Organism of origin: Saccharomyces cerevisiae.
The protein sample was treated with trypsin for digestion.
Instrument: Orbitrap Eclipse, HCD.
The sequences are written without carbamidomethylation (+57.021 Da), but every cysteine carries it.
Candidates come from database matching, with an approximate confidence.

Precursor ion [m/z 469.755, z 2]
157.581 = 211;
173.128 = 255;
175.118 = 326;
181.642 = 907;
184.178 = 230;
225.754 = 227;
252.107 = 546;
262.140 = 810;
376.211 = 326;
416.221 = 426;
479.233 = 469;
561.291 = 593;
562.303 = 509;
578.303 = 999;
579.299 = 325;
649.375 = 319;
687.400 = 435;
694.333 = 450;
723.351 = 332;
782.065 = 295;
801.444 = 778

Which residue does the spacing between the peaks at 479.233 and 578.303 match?
The separation is 99.070, consistent with valine (V) at residue mass 99.068.

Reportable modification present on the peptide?
No, nothing to report.

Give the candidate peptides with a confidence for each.
HNINVVDK 99%

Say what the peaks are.
262.14 → y2
687.40 → y6
801.44 → y7
252.11 → b2
479.23 → b4
578.30 → b5

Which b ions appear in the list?
b2, b4 and b5.

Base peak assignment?
m/z: 578.303 | Ion: b5 | Description: the first 5 residues (HNINV), charge 1+